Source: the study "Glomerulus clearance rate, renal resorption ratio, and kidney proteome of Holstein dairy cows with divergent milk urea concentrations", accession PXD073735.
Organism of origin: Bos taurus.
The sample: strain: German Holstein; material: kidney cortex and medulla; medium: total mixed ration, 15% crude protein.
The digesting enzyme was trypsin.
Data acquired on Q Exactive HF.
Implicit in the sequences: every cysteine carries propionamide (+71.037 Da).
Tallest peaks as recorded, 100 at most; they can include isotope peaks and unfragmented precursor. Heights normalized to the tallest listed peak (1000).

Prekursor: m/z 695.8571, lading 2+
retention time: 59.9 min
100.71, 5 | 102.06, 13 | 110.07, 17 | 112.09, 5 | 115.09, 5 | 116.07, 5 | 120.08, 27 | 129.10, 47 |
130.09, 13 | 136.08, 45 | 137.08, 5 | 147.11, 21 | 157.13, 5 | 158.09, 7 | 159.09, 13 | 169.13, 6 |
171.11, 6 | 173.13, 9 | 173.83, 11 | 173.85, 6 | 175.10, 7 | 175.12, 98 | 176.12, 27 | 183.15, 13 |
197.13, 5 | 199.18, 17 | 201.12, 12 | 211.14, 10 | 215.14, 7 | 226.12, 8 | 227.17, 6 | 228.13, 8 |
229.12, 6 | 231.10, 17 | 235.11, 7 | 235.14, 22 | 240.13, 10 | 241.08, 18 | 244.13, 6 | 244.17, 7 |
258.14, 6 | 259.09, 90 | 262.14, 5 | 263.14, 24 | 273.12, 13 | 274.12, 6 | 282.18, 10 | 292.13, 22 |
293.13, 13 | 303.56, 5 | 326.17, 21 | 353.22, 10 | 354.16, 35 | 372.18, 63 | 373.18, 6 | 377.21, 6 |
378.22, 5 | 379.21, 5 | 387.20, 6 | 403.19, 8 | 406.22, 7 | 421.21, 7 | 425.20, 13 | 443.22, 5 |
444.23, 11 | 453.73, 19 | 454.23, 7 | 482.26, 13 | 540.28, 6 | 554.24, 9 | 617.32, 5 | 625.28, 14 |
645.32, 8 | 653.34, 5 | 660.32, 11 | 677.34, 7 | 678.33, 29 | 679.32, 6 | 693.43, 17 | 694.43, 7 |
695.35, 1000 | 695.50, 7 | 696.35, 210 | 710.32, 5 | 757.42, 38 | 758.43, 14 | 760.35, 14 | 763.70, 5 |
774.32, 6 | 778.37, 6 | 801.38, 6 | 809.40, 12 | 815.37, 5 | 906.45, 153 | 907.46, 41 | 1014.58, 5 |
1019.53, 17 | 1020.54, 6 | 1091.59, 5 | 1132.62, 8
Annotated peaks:
147.11	y1 +K
262.14	y2 +D
425.20	y3 +Y
554.24	y4 +E
625.28	y5 +A
809.40	y7 +LA
906.45	y8 +P
453.73	y8^2
1019.53	y9 +I
1132.62	y10 +I
259.09	b2 +EE
372.18	b3 +I
129.10	y1-18
130.09	y1-17
244.13	y2-18
241.08	b2-18
354.16	b3-18
102.06	a1
231.10	a2
183.15	internal IP-28
199.18	internal II-28
211.14	internal IP
227.17	internal II
282.18	internal PLA
353.22	internal PLAA
482.26	internal PLAAE
645.32	internal PLAAEY
136.08	imm(Y)
137.08	imm(Y) 13C
373.18	b3 13C
454.23	y8^2 13C
907.46	y8 13C
1020.54	y9 13C
Top candidate: EEIIPLAAEYDK
Certainty: near certain
PTMs: none | Elemental formula: C63H99N13O22 | Monoisotopic mass: 1389.7028 Da | Error: -2.2 ppm | Matched intensity: 28% | Bonds covered: 9 of 11 | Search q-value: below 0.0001 | Protein: Medium-chain specific acyl-CoA dehydrogenase, mitochondrial (ACADM, Q3SZB4)